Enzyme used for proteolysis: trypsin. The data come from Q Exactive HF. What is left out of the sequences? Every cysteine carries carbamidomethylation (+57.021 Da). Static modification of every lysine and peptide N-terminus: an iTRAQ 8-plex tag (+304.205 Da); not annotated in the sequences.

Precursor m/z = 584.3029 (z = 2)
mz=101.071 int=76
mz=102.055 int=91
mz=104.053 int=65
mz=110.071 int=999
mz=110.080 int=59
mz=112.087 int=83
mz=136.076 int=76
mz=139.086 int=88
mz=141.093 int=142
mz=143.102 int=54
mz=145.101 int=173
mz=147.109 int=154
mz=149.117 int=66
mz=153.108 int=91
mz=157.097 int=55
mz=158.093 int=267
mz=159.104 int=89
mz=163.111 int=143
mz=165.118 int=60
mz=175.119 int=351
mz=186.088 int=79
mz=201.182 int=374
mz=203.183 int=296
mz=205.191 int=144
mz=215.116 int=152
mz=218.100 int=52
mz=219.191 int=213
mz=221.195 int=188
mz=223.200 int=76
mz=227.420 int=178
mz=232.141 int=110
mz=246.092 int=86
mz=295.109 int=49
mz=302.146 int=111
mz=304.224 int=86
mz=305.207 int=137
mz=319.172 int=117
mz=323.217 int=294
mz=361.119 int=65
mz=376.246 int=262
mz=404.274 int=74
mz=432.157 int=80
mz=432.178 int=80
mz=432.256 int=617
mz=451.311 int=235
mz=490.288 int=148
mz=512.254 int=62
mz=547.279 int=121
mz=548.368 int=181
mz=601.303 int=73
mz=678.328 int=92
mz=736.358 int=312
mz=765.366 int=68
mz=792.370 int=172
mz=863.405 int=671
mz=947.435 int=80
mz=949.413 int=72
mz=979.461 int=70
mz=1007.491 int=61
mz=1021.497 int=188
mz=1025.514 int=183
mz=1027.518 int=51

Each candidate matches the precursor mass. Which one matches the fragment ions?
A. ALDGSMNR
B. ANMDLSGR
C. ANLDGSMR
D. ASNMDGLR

B fits best. Matches (b and y ions) = 3 for A, 10 for B, 5 for C and 3 for D.

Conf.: 0.99
Assigned peaks: 175.119 (y1), 232.141 (y2), 319.172 (y3), 432.256 (y4), 547.279 (y5), 678.328 (y6), 792.370 (y7), 376.246 (b1), 490.288 (b2), 736.358 (b4), 158.093 (y1-17), 215.116 (y2-17), 302.146 (y3-17), 361.119 (int(NMD)), 104.053 (M immonium), 112.087 (R-17 immonium)